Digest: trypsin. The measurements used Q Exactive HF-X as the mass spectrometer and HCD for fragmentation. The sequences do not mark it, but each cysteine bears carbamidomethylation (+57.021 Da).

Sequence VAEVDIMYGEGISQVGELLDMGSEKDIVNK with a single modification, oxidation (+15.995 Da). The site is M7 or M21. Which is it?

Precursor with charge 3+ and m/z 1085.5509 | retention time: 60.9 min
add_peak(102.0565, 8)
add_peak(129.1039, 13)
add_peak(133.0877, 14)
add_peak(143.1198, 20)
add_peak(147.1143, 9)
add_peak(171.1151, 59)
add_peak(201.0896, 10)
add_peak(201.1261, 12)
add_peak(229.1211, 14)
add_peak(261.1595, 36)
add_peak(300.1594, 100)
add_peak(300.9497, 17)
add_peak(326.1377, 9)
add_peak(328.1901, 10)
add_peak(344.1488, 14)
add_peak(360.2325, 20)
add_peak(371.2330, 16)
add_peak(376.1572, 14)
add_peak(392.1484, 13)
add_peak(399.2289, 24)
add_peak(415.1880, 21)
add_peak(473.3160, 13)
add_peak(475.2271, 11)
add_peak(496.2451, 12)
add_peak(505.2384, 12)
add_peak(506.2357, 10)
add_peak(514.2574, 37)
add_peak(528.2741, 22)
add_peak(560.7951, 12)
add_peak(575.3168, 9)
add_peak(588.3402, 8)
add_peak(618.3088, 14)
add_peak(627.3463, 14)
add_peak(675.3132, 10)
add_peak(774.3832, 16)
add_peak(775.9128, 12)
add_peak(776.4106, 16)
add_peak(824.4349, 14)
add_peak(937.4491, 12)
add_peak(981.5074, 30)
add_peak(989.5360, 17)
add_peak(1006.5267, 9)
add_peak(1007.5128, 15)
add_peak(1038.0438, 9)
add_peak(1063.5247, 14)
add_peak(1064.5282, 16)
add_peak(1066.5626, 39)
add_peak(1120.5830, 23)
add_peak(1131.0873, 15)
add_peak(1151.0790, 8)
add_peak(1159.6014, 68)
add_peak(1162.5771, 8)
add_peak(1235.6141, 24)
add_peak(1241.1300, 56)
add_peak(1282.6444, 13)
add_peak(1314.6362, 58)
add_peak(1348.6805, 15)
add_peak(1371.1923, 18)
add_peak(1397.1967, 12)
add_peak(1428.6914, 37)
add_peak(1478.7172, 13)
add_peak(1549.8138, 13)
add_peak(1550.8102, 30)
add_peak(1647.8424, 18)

Take y20^2 at 1066.5626, y22^2 at 1159.6014 and y23^2 at 1241.1300: this evidence fits M7 and not M21. The modification resides on M7; written in full, VAEVDIM[Oxidation]YGEGISQVGELLDMGSEKDIVNK.

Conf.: 0.99
Explained peaks: 102.0565: immonium E | 129.1039: y1-H2O | 143.1198: a2 | 147.1143: y1 | 171.1151: b2 | 201.0896: internal AE | 201.1261: internal IS | 229.1211: internal EV | 261.1595: y2 | 300.1594: b3 | 326.1377: internal EVD-H2O | 328.1901: internal VDI | 344.1488: internal EVD | 360.2325: y3 | 371.2330: a4 | 376.1572: internal DIM[Oxidation] | 399.2289: b4 | 415.1880: internal AEVD | 473.3160: y4 | 475.2271: internal VDIM[Oxidation] | 496.2451: b5-H2O | 514.2574: b5 | 560.7951: y10^2 | 588.3402: y5 | 618.3088: y11^2 | 627.3463: b6 | 774.3832: b7 | 824.4349: y15^2 | 937.4491: b8 | 981.5074: y18^2 | 989.5360: y9 | 1038.0438: y19^2 | 1066.5626: y20^2 | 1120.5830: y10 | 1131.0873: y21^2 | 1151.0790: y22-NH3^2 | 1159.6014: y22^2 | 1235.6141: y11 | 1241.1300: y23^2 | 1282.6444: y24-CH4SO^2 | 1314.6362: y24^2 | 1348.6805: y12 | 1371.1923: y25^2 | 1428.6914: y26^2 | 1647.8424: y15